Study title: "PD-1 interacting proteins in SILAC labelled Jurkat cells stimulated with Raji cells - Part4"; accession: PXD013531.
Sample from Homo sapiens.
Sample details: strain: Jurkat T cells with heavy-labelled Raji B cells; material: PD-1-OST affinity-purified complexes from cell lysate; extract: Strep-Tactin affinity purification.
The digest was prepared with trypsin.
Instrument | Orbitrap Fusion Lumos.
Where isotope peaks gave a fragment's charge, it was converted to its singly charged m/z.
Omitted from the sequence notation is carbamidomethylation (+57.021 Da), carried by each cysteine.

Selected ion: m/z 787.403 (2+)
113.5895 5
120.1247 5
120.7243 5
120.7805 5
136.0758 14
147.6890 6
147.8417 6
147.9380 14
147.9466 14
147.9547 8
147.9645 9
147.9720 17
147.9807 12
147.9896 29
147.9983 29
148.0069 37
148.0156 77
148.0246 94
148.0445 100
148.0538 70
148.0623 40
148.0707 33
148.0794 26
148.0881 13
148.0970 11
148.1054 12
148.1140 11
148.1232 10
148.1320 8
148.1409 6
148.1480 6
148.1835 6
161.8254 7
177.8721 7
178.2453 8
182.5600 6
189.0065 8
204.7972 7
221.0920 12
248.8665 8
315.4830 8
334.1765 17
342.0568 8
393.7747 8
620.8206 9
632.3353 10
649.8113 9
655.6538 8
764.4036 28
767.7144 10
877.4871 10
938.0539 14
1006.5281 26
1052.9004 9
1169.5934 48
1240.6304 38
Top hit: GYIAYELNSLQHR[+10.0083] [high, 99%]
Modifications: a heavy SILAC label on R13
Formula: C64[13C]6H106N16[15N]4O21
Calculated monoisotopic mass: 1572.7924 Da
Explained intensity: 19%
Species: Homo sapiens
Neutral mass: 1572.791 Da
Order taken from the database: G1-Y2, N8-R13
Peak labels: 136.08 (immonium Y), 221.09 (b2), 334.18 (b3), 620.82 (y10^2+), 764.40 (y6), 877.49 (y7), 1006.53 (y8), 1169.59 (y9), 1240.63 (y10)